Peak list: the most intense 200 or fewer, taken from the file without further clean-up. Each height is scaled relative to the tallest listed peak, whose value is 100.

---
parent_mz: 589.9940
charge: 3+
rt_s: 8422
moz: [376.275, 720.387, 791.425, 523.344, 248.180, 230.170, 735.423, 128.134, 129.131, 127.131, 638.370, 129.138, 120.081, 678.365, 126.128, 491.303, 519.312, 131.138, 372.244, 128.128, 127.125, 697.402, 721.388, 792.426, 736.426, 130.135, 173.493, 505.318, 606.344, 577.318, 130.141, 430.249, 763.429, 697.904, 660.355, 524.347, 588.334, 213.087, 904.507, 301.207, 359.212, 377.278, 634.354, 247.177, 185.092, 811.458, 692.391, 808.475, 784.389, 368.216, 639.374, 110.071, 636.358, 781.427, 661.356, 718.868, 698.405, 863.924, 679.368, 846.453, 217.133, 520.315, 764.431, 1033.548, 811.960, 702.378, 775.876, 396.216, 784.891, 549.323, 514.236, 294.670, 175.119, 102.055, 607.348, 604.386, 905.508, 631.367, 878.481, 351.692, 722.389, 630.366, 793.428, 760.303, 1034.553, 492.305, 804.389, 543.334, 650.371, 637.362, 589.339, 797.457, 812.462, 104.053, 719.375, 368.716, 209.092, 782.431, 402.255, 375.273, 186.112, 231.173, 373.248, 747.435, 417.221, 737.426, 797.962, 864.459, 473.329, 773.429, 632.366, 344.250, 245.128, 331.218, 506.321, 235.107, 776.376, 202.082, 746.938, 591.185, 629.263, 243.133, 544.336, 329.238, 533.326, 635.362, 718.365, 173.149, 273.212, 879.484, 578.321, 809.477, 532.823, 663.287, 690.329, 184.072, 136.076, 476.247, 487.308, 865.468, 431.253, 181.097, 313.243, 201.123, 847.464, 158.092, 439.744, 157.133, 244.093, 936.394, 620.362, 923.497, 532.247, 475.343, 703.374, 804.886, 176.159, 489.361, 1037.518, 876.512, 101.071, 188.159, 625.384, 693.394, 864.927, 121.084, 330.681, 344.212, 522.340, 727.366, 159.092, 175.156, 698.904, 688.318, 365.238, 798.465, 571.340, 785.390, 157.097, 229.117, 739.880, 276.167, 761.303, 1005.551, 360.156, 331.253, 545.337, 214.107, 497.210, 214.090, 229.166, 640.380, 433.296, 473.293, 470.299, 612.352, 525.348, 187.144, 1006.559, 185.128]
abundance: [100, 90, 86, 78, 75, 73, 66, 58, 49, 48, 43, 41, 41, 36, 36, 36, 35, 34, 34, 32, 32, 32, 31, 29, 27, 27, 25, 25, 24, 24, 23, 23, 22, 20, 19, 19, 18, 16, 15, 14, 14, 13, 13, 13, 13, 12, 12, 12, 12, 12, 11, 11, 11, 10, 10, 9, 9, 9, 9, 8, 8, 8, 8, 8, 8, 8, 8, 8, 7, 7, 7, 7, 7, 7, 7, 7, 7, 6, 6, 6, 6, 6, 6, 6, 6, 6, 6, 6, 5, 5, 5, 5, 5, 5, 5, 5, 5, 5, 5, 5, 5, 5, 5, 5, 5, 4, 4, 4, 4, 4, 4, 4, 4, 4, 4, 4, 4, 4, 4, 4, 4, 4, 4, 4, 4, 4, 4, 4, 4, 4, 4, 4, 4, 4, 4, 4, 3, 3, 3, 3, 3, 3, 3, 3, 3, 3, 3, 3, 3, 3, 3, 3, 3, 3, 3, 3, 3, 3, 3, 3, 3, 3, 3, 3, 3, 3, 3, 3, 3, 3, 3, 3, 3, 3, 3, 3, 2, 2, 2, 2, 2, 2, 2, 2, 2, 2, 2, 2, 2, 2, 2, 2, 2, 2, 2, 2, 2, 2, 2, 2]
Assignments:
376.275: y1 +K[TMT6plex]
523.344: y2 +F
638.370: y3 +D
735.423: y4 +P
368.216: y4++
864.459: y5 +E
301.207: b1 +[TMT6plex]-A
372.244: b2 +A
519.312: b3 +F
606.344: b4 +S
720.387: b5 +N
791.425: b6 +A
904.507: b7 +L
1033.548: b8 +E
620.362: y3-H2O
359.212: y4-H2O++
846.453: y5-H2O
588.334: b4-H2O
702.378: b5-H2O
273.212: a1
344.250: a2
692.391: a5
763.429: a6
876.512: a7
1005.551: a8
157.133: AL-CO internal
184.072: SN-H2O internal
185.092: PD-CO internal
185.128: AL internal
202.082: SN internal
213.087: PD internal
235.107: FS internal
243.133: LE internal
360.156: PDF internal
102.055: imm E
120.081: imm F
230.170: tag ion
126.128: reporter ion
127.125: reporter ion
127.131: reporter ion
128.128: reporter ion
128.134: reporter ion
129.131: reporter ion
129.138: reporter ion
130.135: reporter ion
130.141: reporter ion
131.138: reporter ion
121.084: imm F M+1
214.090: PD internal M+1
231.173: tag ion M+1
368.716: y4++ M+1
373.248: b2 M+1
377.278: y1 M+1
520.315: b3 M+1
524.347: y2 M+1
525.348: y2 M+2
589.339: b4-H2O M+1
607.348: b4 M+1
639.374: y3 M+1
640.380: y3 M+2
693.394: a5 M+1
721.388: b5 M+1
722.389: b5 M+2
736.426: y4 M+1
737.426: y4 M+2
764.431: a6 M+1
792.426: b6 M+1
793.428: b6 M+2
847.464: y5-H2O M+1
865.468: y5 M+1
905.508: b7 M+1
1006.559: a8 M+1
1034.553: b8 M+1
Peptide candidates:
  [TMT6plex]-AAFSNALEPDFK[TMT6plex], 0.99
Chemical formula: C76[13C]8H128N16[15N]2O23 | Calculated mass: 1766.9609 Da | Matched intensity: 63% | Backbone bonds with an ion: 11 of 11 | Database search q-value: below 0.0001 | Neutral mass: 1766.960 Da | Order not fixed by the main ion series: none

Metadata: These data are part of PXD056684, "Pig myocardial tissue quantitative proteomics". The sample was prepared from Sus scrofa domesticus. Experimental condition: strain: Large White; material: myocardial tissue. The enzyme used for digestion was trypsin. The mass spectrometer used was Orbitrap Fusion, with HCD as the fragmentation method.